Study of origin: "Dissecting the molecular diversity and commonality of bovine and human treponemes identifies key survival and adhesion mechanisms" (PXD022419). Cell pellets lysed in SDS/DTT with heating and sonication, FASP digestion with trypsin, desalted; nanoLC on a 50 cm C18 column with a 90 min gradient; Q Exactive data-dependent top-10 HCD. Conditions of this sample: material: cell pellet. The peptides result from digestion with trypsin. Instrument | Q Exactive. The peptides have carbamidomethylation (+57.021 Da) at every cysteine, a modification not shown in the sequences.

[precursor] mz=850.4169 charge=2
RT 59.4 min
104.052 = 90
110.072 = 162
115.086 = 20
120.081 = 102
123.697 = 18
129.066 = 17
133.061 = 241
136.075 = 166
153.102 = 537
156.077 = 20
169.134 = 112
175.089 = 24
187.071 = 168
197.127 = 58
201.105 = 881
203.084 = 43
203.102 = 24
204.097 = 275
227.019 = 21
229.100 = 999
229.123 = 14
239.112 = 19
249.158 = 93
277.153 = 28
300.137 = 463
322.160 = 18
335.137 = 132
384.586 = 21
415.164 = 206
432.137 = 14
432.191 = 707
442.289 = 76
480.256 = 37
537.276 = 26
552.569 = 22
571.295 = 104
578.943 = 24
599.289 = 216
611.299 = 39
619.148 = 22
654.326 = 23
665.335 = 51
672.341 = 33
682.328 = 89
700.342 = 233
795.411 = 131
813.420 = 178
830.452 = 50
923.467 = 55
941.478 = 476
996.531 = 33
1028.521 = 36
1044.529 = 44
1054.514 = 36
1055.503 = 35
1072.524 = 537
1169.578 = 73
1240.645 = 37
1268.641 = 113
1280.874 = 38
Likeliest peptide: YLGGAHTLQMPVPMAN, very high
Formula: C75H118N20O21S2
Matched intensity: 86%
Cleavages seen: 11 of 15
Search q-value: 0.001
Measured neutral mass: 1698.819 Da
Labelled peaks:
imm M 104.05
imm H 110.07
internal-GA 129.07
y(1) 133.06
imm Y 136.08
internal-PV-CO 169.13
internal-MA-CO 175.09
y(2)-NH3 187.07
internal-PV 197.13
internal-MP-CO 201.11
internal-MA 203.08
y(2) 204.10
internal-MP 229.10
internal-HT 239.11
a(2) 249.16
b(2) 277.15
internal-PMA 300.14
y(3) 335.14
y(4)-NH3 415.16
y(4) 432.19
internal-HTLQ 480.26
a(6) 571.30
b(6) 599.29
y(11)-NH3^2 611.30
a(7) 672.34
b(7)-H2O 682.33
b(7) 700.34
b(8)-H2O 795.41
b(8) 813.42
b(9)-H2O 923.47
b(9) 941.48
a(10) 1044.53
b(10)-H2O 1054.51
b(10)-NH3 1055.50
b(10) 1072.52
b(11) 1169.58
a(12) 1240.65
b(12) 1268.64